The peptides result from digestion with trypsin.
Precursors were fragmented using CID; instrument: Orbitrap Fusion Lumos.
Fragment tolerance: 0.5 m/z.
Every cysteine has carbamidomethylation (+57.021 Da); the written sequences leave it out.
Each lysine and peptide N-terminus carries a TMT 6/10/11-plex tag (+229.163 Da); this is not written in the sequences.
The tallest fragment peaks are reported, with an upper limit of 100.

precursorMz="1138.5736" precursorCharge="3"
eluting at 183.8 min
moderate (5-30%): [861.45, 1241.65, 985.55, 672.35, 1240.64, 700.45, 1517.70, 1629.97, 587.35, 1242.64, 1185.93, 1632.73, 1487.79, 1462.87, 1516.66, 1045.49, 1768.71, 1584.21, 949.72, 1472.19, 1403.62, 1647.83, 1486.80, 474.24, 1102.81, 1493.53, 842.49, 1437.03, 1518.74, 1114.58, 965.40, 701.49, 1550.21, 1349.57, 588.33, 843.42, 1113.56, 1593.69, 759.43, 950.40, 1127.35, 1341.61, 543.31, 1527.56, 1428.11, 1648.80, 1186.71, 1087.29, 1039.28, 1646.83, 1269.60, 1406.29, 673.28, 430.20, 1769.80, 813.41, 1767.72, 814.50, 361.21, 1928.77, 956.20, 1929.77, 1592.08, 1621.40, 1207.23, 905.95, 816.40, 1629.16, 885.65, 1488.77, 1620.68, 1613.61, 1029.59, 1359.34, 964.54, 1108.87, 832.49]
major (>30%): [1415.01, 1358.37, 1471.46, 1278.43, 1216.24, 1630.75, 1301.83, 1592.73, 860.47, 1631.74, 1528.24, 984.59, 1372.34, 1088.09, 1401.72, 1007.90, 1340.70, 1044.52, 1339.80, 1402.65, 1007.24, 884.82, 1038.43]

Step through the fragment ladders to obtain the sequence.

The 3+ precursor at m/z 1138.5736 corresponds to a neutral mass of 3412.699 Da.

The y-ion series, read from the C-terminus, with a start of 19.018 (water plus a proton):
y 361.21: +342.19 = a gap (could be R + W, in either order)
y 474.24: +113.03 = L/I
y 587.35: +113.11 = L/I
y 700.45: +113.10 = L/I
y 813.41: +112.96 = L/I
y 984.59: +171.18 = a gap (could be G + N, in either order)
y 1113.56: +128.97 = E
y 1241.65: +128.09 = Q
y 1401.72: +160.07 = C(+57.02)
y 1516.66: +114.94 = D
y 1630.75: +114.09 = N
y 1767.72: +136.97 = H
Last y -> MH+ (whole peptide): 1645.99 = an unread stretch

b ladder (N-terminus first), start = proton (1.007):
b2 430.20: +429.19 = a gap (could be A + E, or L/I + S, or T + V, after taking off the terminal +229.16, in either order)
b3 543.31: +113.11 = L/I
b4 672.35: +129.04 = E
b5 759.43: +87.08 = S
b6 860.47: +101.04 = T
b8 1044.52: +184.05 = a gap (could be A + L/I, or P + S, in either order)
b10 1240.64: +196.12 = a gap (could be P + V, in either order)
b11 1339.80: +99.16 = V
b12 1486.80: +147.00 = F
b13 1646.83: +160.03 = C(+57.02)

Sequence with mass gaps: <gap 429.19>LEST<gap 184.05><gap 196.12>VFCHNDCQE<gap 171.18>LLLL<gap 342.19>. L = Leu or Ile.

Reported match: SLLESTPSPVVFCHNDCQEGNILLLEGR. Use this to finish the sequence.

The gap of 429.19 is [+229.1629]-SL, calculated 429.279.
The gap of 184.05 is PS, calculated 184.085.
The gap of 196.12 is PV, calculated 196.121.
The gap of 171.18 is GN, calculated 171.064.
The gap of 342.19 is EGR, calculated 342.165.
The whole peptide comes to 3412.696 Da, against 3412.699 measured.

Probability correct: 99%
Identified fragments:
- y3, 361.21
- y4, 474.24
- y5, 587.35
- y6, 700.45
- y7, 813.41
- y9, 984.59
- y10, 1113.56
- y11, 1241.65
- y12, 1401.72
- y13, 1516.66
- y14, 1630.75
- y15, 1767.72
- y15^2, 884.82
- y16^2, 964.54
- y17^2, 1038.43
- b2, 430.20
- b3, 543.31
- b4, 672.35
- b5, 759.43
- b6, 860.47
- b8, 1044.52
- b10, 1240.64
- b11, 1339.80
- b12, 1486.80
- b13, 1646.83
- b15^2, 949.72
- b16^2, 1007.24
- b25^2, 1527.56
- b26^2, 1592.08
- b6-H2O, 842.49
- a6, 832.49
- b17^2 or y18^2, 1087.29
- b4 isotope, 673.28
- b6 isotope, 861.45
- y9 isotope, 985.55
- b8 isotope, 1045.49
- y11 isotope, 1242.64
- b11 isotope, 1340.70
- y12 isotope, 1402.65
- y13 isotope, 1517.70
- y14 isotope, 1631.74